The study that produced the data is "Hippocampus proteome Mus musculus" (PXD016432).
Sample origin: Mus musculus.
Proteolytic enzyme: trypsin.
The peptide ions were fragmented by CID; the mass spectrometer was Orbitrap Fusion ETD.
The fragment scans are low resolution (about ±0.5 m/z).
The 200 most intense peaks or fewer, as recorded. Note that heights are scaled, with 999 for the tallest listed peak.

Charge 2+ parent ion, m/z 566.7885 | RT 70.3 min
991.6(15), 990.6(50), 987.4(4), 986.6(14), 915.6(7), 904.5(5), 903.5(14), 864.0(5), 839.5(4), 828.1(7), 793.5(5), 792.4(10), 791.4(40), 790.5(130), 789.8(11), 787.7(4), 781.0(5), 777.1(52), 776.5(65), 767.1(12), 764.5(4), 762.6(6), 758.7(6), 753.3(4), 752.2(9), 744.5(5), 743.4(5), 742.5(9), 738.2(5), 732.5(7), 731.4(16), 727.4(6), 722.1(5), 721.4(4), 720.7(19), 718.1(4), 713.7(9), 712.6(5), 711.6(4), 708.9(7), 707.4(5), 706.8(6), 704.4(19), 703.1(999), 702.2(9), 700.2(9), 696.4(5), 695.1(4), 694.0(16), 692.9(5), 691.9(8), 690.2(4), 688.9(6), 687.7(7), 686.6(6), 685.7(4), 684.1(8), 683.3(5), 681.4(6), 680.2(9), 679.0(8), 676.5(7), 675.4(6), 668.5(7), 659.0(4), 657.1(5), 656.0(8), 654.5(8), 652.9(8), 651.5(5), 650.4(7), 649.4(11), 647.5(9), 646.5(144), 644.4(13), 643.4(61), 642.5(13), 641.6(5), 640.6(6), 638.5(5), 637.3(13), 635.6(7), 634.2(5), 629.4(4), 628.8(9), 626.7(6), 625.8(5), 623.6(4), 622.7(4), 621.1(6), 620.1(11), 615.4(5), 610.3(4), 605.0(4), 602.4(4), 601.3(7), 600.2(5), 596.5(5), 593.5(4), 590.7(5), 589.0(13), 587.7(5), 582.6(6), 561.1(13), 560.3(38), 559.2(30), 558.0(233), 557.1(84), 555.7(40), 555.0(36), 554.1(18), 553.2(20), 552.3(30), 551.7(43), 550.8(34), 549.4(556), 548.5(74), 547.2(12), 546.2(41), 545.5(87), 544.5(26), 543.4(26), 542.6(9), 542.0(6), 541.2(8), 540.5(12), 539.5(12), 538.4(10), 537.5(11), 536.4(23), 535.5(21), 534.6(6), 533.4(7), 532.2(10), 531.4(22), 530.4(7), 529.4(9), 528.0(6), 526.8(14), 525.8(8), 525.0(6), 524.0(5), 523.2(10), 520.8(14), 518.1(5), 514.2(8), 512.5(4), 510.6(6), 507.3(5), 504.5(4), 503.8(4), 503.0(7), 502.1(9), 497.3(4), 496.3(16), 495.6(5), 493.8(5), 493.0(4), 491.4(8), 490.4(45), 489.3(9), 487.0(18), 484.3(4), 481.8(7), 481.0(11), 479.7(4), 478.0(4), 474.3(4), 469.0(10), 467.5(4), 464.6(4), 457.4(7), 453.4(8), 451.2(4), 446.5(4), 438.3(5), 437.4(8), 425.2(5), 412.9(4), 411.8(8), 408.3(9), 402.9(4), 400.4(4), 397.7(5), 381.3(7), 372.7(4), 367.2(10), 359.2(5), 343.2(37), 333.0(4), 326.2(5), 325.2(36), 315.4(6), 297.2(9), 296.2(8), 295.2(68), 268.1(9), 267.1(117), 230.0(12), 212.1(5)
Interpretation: [Carbamyl]-VSIFFDYAK, low
Matched peaks:
325.2 b_3-H2O
343.2 b_3
490.4 b_4
491.4 b_4 iso1
558.0 precursor-H2O^2+
643.4 y_5
644.4 y_5 iso1
790.5 y_6
791.4 y_6 iso1
990.6 y_8
991.6 y_8 iso1